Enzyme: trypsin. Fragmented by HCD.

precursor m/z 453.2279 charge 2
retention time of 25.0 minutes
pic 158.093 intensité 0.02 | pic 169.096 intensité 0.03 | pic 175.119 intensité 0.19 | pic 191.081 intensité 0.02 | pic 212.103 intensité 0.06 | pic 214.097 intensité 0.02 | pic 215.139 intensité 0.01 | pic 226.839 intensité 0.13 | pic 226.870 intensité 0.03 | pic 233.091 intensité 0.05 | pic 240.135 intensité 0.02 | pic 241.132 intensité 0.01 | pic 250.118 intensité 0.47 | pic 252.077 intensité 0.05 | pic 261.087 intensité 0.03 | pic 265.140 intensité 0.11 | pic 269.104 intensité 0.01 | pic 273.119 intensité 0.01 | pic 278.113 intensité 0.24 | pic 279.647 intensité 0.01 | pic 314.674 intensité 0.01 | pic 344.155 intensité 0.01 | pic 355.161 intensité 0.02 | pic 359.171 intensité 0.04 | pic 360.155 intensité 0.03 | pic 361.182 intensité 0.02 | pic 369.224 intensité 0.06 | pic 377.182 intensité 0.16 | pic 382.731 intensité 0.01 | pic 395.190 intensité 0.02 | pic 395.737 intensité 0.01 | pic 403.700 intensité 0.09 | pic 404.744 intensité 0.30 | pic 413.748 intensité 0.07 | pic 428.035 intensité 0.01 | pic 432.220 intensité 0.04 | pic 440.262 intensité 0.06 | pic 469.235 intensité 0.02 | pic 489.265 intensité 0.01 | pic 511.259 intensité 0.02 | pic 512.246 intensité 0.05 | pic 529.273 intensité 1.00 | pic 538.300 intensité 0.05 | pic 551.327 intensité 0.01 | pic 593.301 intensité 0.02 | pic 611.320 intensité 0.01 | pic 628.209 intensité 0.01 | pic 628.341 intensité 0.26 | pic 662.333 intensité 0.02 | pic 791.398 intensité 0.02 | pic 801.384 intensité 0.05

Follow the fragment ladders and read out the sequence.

The 2+ precursor at m/z 453.2279 corresponds to a neutral mass of 904.441 Da.

Reading from the C-terminal end, the y series starts at water plus a proton (19.018):
y1 175.119: +156.101 = R
y(n) 361.182: +186.063 = perhaps W, or A + D, or E + G (order unknown)
y(n) 432.220: +71.038 = A
y(n) 529.273: +97.053 = P
y(n) 628.341: +99.068 = V
y(n) 791.398: +163.057 = Y
Final y -> MH+: 114.05 = N

In the b series, reading runs from the N-terminus and begins at a proton (1.007):
b2 278.113: +277.106 = perhaps N + Y (order unknown)
b3 377.182: +99.069 = V

What the steps support is NYVPA<186.063>R; they leave the rest open.

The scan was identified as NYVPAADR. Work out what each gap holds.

- AD: calculated 186.064, observed 186.063
The whole peptide comes to 904.440 Da, against 904.441 measured.

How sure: firm, 99%
Fragment matches:
- 175.12: y1
- 361.18: y3
- 432.22: y4
- 529.27: y5
- 265.14: y5(2+)
- 628.34: y6
- 314.67: y6(2+)
- 791.40: y7
- 278.11: b2
- 377.18: b3
- 158.09: y1-NH3
- 273.12: y2-NH3
- 344.16: y3-NH3
- 511.26: y5-H2O
- 512.25: y5-NH3
- 611.32: y6-NH3
- 261.09: b2-NH3
- 359.17: b3-H2O
- 360.16: b3-NH3
- 250.12: a2
- 169.10: internal-PA
- 240.14: internal-PAA
- 355.16: internal-PAAD